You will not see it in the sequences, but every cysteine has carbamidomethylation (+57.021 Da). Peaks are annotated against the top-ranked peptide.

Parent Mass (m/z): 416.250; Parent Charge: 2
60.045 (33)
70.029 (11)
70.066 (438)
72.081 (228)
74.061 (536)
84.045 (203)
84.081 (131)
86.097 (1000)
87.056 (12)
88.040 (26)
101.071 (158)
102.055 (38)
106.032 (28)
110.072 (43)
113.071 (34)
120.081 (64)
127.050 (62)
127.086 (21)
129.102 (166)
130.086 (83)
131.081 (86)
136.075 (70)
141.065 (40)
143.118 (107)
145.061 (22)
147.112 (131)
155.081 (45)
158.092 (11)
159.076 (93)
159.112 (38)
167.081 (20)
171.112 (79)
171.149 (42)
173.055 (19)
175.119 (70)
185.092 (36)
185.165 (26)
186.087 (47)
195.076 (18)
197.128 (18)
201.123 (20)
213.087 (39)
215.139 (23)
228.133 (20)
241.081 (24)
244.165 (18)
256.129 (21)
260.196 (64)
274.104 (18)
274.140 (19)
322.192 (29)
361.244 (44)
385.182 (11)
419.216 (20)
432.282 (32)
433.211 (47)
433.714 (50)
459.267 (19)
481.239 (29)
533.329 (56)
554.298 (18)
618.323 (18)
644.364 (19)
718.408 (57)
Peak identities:
y(1) +K: 147.11
y(2) +L: 260.20
y(3) +T: 361.24
y(4) +A: 432.28
y(5) +T: 533.33
y(7) +GQ: 718.41
b(2) +LG: 171.11
y(1)-H2O: 129.10
y(1)-NH3: 130.09
y(6)-NH3: 644.36
y(6)-H2O^2+: 322.19
b(6)-H2O: 554.30
a(2): 143.12
internal TAT-H2O: 256.13
internal TAT: 274.14
imm(T): 74.06
imm(Q-NH3): 84.05
imm(K-NH3): 84.08
imm(L/I): 86.10
imm(Q): 101.07
Proposed peptide: LGQTATLK [firm, 99%]
Elemental formula: C36H66N10O12
Calculated monoisotopic mass: 830.4862 Da
Explained intensity: 58%
Bonds covered: 7 of 7
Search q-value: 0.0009
Organism: Danio rerio
Measured neutral mass: 830.485 Da

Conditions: The sample was obtained from Danio rerio. Proteomics of 6 day old zebrafish larvae comparing a stable C9orf72 knockdown line (C9-miR, synthetic miRNA) with wild-type siblings. The study asks how reduced C9orf72 function alters the larval proteome in an ALS/FTD model. Sample details: material: whole larvae; time: 6 days post fertilization. Cleavage enzyme: trypsin. Instrument | Q Exactive.